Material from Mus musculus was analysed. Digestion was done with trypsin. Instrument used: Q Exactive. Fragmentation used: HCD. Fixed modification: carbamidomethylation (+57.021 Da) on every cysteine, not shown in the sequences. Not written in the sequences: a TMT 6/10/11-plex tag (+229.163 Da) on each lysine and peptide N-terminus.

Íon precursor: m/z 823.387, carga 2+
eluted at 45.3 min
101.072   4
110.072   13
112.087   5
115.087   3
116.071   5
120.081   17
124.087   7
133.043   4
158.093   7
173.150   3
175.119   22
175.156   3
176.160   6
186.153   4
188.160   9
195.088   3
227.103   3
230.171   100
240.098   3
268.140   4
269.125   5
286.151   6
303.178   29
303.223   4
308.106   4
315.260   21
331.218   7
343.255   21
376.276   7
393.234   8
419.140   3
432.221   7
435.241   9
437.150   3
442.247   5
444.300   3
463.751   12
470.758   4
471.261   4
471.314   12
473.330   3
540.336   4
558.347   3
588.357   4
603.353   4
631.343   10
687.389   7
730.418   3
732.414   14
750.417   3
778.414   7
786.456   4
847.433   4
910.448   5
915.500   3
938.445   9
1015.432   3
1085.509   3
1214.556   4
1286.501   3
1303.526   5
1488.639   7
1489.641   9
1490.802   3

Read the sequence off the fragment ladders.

For the precursor at m/z 823.387 in charge state 2+, the neutral mass is 1644.759 Da.

y series, read from the C-terminus, starting from water plus a proton (19.018):
y1 175.119: +156.101 = R
y2 303.178: +128.059 = Q
y3 432.221: +129.043 = E
y 1015.432: +583.211 = a gap (residues unknown)
y 1303.526: +288.094 = perhaps C(+57.02) + Q (order unknown)
From the final y ion to the full peptide (MH+): 342.24 = L/I with the terminal +229.16

For the b series, read from the N-terminus and start from a proton (1.007):
b1 343.255: +342.248 = L/I with the terminal +229.16
b2 471.314: +128.059 = Q
b3 631.343: +160.029 = C(+57.02)
b4 778.414: +147.071 = F
b5 938.445: +160.031 = C(+57.02)
b6 1085.509: +147.064 = F
b7 1214.556: +129.047 = E
The gap from the last b ion to the whole peptide (MH+, less water) is 413.20, which corresponds to a gap (residues unknown)

Matched peptide: IQCFCFEEQR. Calculated mass: 1644.759 Da. These steps cannot tell L from I.

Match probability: 99%
Peak assignments:
101.072 → Q immonium
112.087 → R-NH3 immonium
120.081 → F immonium
133.043 → C(cam) immonium
158.093 → y1-NH3
175.119 → y1
230.171 → whole tag
286.151 → y2-NH3
303.178 → y2
315.260 → a1
343.255 → b1
419.140 → CFE-H2O internal
432.221 → y3
437.150 → CFE internal
471.314 → b2
603.353 → a3
631.343 → b3
750.417 → a4
778.414 → b4
910.448 → a5
938.445 → b5
1015.432 → y7
1085.509 → b6
1214.556 → b7
1286.501 → y9-NH3
1303.526 → y9